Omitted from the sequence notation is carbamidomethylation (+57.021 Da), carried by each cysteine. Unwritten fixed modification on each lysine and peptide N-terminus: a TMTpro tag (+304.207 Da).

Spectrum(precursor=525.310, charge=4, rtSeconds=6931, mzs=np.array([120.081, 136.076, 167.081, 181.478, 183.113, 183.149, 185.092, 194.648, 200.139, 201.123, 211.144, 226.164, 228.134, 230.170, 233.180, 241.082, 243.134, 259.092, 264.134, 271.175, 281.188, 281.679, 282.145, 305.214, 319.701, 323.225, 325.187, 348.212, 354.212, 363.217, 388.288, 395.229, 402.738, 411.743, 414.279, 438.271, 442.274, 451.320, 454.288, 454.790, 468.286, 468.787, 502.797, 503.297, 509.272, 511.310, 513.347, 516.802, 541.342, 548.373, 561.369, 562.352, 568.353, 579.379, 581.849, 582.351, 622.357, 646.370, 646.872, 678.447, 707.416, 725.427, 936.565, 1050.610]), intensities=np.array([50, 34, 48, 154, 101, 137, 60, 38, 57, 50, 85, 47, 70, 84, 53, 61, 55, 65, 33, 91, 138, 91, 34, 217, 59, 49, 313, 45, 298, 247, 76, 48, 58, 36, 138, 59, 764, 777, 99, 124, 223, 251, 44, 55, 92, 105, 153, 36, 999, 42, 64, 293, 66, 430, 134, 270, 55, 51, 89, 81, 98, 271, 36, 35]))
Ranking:
1) HVPSPLNLEEVQK | firm
PTMs: only the fixed ones
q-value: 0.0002
Organism: Mus musculus
Measured neutral mass: 2097.211 Da
Order not shown by the fragments: N7-L8
Ion assignments: b2 at 541.342; y1 at 451.320; b1 at 442.274; y2 at 579.379; int(PLN) at 325.187; b4-H2O^2+ at 354.212; y2-NH3 at 562.352; b4 at 725.427; b6^2+ iso1 at 468.787; b4^2+ at 363.217; b6^2+ at 468.286; cleaved tag at 305.214; a2 at 513.347; a1 at 414.279; int(PL-CO) at 183.149; b8^2+ at 581.849; b4-H2O at 707.416; int(PSPLN) at 509.272; y2-NH3^2+ at 281.679; b2^2+ at 271.175; int(PL) at 211.144; y3 at 678.447; int(LN) at 228.134; int(EE) at 259.092; y2-H2O at 561.369; int(EE-H2O) at 241.082; int(PS) at 185.092; int(PLNL) at 438.271; b3^2+ at 319.701; b5-H2O^2+ at 402.738; int(LN-CO) at 200.139; int(LE) at 243.134; int(PSPLNL) at 622.357; b9^2+ at 646.370; int(PS-H2O) at 167.081; int(PSPL) at 395.229; y1^2+ at 226.164; b5^2+ at 411.743; int(PSP) at 282.145; int(PSP-H2O) at 264.134

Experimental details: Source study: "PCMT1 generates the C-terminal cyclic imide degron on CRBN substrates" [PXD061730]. Organisms in this study: Homo sapiens and Mus musculus. Sample conditions: run type: fraction series; material: hippocampus; tmt channels: wild type and Crbn knockout mice (4 each); fraction: 10. Cleavage enzyme: trypsin. Run on Orbitrap Eclipse, fragmented with HCD.